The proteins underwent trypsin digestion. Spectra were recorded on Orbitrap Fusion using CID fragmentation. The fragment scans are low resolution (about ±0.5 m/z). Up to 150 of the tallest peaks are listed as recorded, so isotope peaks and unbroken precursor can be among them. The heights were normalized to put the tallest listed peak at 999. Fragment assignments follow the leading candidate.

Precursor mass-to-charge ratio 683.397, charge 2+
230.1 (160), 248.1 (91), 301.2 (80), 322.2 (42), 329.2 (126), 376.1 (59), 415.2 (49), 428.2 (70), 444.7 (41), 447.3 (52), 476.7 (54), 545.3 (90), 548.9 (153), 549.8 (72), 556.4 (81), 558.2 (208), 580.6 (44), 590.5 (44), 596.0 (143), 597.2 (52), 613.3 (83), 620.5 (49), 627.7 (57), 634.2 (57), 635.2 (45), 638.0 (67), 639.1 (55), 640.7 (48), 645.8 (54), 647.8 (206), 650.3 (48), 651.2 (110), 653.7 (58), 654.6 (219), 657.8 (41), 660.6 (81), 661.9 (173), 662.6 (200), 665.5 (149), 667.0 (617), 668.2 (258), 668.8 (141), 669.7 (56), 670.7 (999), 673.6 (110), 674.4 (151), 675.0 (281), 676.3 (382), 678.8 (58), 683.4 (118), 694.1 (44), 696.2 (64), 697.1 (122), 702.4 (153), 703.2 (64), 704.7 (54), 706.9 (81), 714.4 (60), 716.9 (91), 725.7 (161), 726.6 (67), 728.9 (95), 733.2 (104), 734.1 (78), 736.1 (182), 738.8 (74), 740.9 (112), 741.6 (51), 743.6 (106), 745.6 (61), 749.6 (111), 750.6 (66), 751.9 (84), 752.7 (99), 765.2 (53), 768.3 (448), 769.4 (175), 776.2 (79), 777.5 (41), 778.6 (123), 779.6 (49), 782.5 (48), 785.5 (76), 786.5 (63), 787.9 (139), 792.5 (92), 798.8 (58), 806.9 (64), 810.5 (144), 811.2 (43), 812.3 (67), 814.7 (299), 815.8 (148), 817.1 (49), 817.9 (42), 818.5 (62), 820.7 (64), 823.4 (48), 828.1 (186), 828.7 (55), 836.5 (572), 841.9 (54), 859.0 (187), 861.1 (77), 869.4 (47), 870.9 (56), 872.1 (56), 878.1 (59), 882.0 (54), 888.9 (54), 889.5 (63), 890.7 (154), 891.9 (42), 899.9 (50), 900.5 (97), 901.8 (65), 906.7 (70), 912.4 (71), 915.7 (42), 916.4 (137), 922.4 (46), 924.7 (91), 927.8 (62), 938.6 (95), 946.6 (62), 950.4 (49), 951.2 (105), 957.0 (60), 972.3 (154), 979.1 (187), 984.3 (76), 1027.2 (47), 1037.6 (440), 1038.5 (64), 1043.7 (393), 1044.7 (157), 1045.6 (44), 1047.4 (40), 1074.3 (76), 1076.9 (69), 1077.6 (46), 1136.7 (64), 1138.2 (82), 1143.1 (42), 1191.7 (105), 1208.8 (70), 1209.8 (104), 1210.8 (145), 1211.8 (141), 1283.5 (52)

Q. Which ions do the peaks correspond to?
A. 322.2 y2 | 810.5 y6 | 938.6 y7 | 1037.6 y8 | 329.2 b1 | 556.4 b3 | 670.7 b4 | 916.4 b6 | 1191.7 b8 | 674.4 p-H2O++ | 1038.5 y8 iso1

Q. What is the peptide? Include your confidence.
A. [+229.1629]-VVQNVFQFR, 99%

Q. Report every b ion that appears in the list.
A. b1, b3, b4, b6 and b8.

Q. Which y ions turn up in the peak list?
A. y2, y6, y7 and y8.